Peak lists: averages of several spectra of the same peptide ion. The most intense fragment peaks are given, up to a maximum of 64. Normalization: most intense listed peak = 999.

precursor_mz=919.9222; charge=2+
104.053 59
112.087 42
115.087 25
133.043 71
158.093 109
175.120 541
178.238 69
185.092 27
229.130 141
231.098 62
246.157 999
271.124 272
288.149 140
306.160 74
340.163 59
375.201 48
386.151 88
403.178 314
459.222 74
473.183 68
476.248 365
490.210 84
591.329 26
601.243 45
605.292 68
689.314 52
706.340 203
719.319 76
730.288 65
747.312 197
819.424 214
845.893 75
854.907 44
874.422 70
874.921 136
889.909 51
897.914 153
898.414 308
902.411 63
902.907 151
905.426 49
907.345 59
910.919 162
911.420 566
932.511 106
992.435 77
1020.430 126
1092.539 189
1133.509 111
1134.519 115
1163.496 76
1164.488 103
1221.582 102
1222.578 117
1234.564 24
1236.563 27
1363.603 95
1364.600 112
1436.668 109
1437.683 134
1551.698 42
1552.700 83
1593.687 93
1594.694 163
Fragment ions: 104.053 immonium M, 112.087 immonium R-NH3, 133.043 immonium C(cam), 158.093 y1-NH3, 175.120 y1, 229.130 y2-NH3, 231.098 internal-TE, 246.157 y2, 271.124 b2-NH3, 288.149 b2, 375.201 y3, 386.151 b3-NH3, 403.178 b3, 459.222 y4-NH3, 473.183 b4-NH3, 476.248 y4, 490.210 b4, 601.243 b5-NH3, 605.292 y5, 689.314 y6-NH3, 706.340 y6, 719.319 a6, 730.288 b6-NH3, 747.312 b6, 819.424 y7, 845.893 y14-NH3²⁺, 907.345 b7, 910.919 precursor-H2O²⁺, 911.420 precursor-NH3²⁺, 932.511 y8, 992.435 a8, 1020.430 b8, 1092.539 y9, 1133.509 b9, 1134.519 b9 isotope, 1221.582 y10, 1222.578 y10 isotope, 1234.564 b10, 1363.603 b11, 1364.600 b11 isotope, 1436.668 y12, 1437.683 y12 isotope, 1551.698 y13, 1593.687 b13, 1594.694 b13 isotope
Matches:
1) MRDSQEC(cam)ILTETEAR, 99%
PTMs: carbamidomethylation on C7; Molecular formula: C72H123N23O29S2; Theoretical neutral mass: 1837.8298 Da; Explained intensity: 81%; Source protein: Keratin, type I cytoskeletal 39 (KRT39, Q6A163)

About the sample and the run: Taxon: Homo sapiens. Fragmentation method: HCD.